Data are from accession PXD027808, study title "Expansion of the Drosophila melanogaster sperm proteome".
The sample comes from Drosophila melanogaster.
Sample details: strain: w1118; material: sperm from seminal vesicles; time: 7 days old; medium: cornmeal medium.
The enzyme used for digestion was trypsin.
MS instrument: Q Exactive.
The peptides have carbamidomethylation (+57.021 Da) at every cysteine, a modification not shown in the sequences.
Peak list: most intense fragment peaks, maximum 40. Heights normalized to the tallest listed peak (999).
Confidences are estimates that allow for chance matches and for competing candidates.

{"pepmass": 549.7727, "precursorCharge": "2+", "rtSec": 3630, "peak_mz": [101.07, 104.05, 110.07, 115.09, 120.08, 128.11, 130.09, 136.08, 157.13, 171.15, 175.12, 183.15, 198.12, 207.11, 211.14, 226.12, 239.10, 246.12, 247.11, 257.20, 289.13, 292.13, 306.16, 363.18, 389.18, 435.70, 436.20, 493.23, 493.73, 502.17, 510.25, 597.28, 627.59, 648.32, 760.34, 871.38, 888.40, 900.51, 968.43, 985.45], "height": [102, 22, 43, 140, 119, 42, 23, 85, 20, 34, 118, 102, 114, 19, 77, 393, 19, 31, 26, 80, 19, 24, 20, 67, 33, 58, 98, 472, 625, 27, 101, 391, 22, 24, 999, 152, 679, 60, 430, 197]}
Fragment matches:
mz,ion
175.12,y1
306.16,y2
363.18,y3
510.25,y4
597.28,y5
760.34,y6
888.40,y7
985.45,y8
493.23,y8++
211.14,b2
289.13,y2-NH3
871.38,y7-NH3
435.70,y7-H2O++
968.43,y8-NH3
183.15,a2
198.12,internal-PQ-CO
226.12,internal-PQ
292.13,internal-QY
389.18,internal-PQY
101.07,immonium Q
104.05,immonium M
120.08,immonium F
136.08,immonium Y
Sequence: LPQYSFGMR
Assignment confidence: 0.99
PTMs: none | Elemental formula: C50H75N13O13S | Calculated monoisotopic mass: 1097.5328 Da | Species: Drosophila melanogaster | Precursor neutral mass: 1097.531 Da | Residues the ladder does not order: none